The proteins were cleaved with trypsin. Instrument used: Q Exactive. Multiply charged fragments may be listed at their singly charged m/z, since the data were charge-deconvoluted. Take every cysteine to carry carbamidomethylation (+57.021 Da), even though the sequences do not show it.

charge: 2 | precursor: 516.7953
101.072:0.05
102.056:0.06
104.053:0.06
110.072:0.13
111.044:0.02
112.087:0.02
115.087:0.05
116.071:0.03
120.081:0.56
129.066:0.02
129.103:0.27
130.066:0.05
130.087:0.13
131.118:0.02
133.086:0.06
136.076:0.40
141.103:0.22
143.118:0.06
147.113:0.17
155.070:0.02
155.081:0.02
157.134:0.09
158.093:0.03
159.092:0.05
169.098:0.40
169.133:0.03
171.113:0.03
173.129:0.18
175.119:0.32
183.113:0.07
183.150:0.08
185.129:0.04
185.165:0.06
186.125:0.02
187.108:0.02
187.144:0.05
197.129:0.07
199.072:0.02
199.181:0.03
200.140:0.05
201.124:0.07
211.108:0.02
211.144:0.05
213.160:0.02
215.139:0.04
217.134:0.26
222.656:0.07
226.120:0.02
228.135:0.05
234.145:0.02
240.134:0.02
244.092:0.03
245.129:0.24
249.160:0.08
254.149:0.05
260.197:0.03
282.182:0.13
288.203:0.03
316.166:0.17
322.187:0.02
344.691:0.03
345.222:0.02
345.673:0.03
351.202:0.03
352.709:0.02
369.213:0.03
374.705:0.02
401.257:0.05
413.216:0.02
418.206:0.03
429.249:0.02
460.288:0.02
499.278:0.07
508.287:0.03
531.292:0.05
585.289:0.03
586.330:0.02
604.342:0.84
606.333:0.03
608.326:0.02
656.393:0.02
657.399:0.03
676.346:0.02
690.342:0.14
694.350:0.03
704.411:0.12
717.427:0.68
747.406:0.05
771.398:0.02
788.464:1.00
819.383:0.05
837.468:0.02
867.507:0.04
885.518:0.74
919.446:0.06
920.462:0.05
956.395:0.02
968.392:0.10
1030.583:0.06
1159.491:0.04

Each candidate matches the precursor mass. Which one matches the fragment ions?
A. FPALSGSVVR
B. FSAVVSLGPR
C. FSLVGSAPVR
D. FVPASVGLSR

Answer A: FPALSGSVVR. b and y ions matched in the spectrum: 9 for A, 3 for B, 3 for C and 2 for D.

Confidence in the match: 99%
Marked peaks: {"175.119": "y1 +R", "460.288": "y4 +SVV", "604.342": "y6 +SG", "717.427": "y7 +L", "788.464": "y8 +A", "885.518": "y9 +P", "245.129": "b2 +FP", "316.166": "b3 +A", "429.249": "b4 +L", "158.093": "y1-NH3", "586.330": "y6-H2O", "867.507": "y9-H2O", "217.134": "a2", "401.257": "a4", "508.287": "p-NH3²⁺", "141.103": "int PA-CO", "157.134": "int AL-CO", "169.098": "int PA", "173.129": "int LS-CO", "183.113": "int LS-H2O", "185.129": "int AL", "187.108": "int SV", "201.124": "int LS", "282.182": "int PAL", "369.213": "int PALS", "112.087": "immonium R-NH3", "120.081": "immonium F"}